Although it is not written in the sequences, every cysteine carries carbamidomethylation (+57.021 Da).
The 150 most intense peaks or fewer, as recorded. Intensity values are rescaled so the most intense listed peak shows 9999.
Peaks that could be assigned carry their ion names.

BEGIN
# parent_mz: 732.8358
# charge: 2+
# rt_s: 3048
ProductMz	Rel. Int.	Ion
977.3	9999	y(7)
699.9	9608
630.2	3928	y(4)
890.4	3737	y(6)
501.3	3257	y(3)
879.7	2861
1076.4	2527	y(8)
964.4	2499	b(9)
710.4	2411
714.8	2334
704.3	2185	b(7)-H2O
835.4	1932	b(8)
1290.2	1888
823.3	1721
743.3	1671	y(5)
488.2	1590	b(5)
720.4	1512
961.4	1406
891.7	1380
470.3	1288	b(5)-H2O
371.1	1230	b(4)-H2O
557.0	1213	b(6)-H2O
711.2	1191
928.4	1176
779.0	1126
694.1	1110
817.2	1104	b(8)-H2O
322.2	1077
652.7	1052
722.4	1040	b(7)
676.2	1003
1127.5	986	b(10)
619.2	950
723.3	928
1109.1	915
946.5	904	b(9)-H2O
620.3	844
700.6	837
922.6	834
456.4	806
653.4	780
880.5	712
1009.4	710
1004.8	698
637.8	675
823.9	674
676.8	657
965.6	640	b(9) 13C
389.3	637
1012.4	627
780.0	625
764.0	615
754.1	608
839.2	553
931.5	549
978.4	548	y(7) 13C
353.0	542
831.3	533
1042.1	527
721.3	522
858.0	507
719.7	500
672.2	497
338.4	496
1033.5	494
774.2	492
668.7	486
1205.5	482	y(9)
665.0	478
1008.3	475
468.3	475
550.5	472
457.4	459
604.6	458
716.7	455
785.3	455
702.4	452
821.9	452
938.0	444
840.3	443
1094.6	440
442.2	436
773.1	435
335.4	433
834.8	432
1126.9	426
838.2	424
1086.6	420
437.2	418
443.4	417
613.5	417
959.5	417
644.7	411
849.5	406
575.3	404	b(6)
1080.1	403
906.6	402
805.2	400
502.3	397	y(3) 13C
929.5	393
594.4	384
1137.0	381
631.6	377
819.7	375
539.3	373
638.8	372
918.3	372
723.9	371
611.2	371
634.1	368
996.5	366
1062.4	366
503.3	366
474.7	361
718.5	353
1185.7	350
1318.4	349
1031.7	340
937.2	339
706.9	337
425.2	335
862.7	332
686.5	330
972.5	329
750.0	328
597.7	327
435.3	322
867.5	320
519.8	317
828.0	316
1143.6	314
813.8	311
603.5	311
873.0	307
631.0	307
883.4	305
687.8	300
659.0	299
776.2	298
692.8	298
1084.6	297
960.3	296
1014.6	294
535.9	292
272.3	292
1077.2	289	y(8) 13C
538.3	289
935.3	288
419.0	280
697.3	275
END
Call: DGSEVSFLEYYR (0.99)
Calculated monoisotopic mass: 1463.6569 Da
Intensity explained: 35%
Bonds covered: 8 of 11
Precursor neutral mass: 1463.657 Da
Peptide ends: one end was not made by the enzyme

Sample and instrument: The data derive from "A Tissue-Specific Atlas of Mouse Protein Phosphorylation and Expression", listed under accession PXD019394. Sampled organism(s): Mus musculus. Part of a tissue atlas of mouse protein expression and phosphorylation across nine tissues. These runs hold brain protein expression profiled by GeLC-MS, with 12 gel slices, and testis phosphoproteome profiled by SCX fractionation and IMAC enrichment, with 12 fractions each injected twice. The sample: run type: fraction series; material: testis; extract: phosphopeptides, SCX-IMAC enrichment; fraction: 6. Proteins were cut into peptides with trypsin. Instrument and fragmentation method: LTQ Orbitrap, CID. The fragment scans are low resolution (about ±0.5 m/z).